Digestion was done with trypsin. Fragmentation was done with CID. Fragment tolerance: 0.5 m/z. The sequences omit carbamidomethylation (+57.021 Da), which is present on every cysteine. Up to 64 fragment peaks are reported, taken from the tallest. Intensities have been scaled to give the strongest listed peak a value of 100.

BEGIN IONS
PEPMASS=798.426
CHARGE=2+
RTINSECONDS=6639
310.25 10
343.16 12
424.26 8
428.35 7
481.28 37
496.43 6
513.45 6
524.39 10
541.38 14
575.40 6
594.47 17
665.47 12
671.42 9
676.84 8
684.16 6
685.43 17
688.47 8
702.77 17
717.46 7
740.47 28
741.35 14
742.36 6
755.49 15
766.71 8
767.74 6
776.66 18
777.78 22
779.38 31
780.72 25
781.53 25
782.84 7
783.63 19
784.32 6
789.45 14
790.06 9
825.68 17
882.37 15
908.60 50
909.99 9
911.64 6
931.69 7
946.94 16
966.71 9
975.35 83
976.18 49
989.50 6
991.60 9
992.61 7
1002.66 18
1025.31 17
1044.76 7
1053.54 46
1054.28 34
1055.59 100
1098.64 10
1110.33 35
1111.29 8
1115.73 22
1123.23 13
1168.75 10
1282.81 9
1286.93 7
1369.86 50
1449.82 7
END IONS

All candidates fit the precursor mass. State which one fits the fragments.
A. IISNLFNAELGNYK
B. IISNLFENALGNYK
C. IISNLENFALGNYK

Selected: B, IISNLFENALGNYK. The matched b and y ions number 18 for A, 21 for B and 19 for C.

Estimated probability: 99%
Peak labels:
1055.59 → y9
1369.86 → y12
908.60 → y8
481.28 → y4
779.38 → y7
1115.73 → b10
1002.66 → b9
685.43 → y12^2
594.47 → y5
541.38 → b5
789.45 → precursor-H2O^2
665.47 → y6
1168.75 → y10
310.25 → y2
1098.64 → b10-NH3
524.39 → b5-NH3
1282.81 → y11
671.42 → b6-NH3
688.47 → b6
424.26 → y3
1449.82 → b13
428.35 → b4
1286.93 → b12
931.69 → b8
513.45 → a5